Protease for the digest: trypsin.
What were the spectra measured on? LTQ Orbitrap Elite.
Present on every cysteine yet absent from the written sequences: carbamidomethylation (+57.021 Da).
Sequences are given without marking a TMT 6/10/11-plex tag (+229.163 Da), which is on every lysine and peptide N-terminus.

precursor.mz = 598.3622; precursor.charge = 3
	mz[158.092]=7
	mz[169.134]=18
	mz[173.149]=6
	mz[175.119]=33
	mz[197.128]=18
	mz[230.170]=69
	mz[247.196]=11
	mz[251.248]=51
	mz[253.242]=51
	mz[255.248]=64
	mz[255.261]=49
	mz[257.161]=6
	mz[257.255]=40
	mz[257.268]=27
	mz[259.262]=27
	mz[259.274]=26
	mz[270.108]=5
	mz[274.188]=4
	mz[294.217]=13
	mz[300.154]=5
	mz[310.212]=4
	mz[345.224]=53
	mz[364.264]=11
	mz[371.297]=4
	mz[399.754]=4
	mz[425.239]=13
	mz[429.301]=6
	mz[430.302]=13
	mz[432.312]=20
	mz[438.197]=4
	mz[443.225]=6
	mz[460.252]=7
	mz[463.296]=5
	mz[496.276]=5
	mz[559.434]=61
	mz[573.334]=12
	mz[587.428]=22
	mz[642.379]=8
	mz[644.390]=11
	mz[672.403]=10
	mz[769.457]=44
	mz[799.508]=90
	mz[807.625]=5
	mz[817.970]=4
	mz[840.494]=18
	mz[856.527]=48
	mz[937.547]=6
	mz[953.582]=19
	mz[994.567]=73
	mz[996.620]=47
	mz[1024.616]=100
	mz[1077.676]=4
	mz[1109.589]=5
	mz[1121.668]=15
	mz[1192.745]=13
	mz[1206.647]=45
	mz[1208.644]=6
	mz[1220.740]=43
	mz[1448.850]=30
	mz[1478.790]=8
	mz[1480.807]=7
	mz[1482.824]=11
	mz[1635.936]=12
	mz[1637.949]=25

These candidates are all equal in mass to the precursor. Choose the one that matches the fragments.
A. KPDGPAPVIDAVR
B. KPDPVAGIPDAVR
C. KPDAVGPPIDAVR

KPDGPAPVIDAVR, listed as A. Matches (b and y ions) = 21 for A, 11 for B and 13 for C.

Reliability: 0.99
Fragment assignments: 1024.616 = b6, 799.508 = b3, 994.567 = y10, 230.170 = intact tag, 559.434 = a1, 345.224 = y3, 856.527 = b4, 996.620 = a6, 1206.647 = y12, 769.457 = y7, 1220.740 = b8, 175.119 = y1, 1448.850 = b10, 587.428 = b1, 953.582 = b5, 197.128 = int(PV), 169.134 = int(PV-CO), 840.494 = y8, 1121.668 = b7, 294.217 = b1(2+), 425.239 = int(PVID), 1192.745 = a8, 573.334 = y5, 672.403 = y6, 158.092 = y1-NH3, 460.252 = y4, 937.547 = y9, 443.225 = y4-NH3, 257.161 = y2-NH3, 496.276 = int(PVIDA), 1109.589 = y11, 270.108 = int(PDG), 300.154 = int(IDA), 438.197 = int(PDGPA), 274.188 = y2, 310.212 = int(PVI)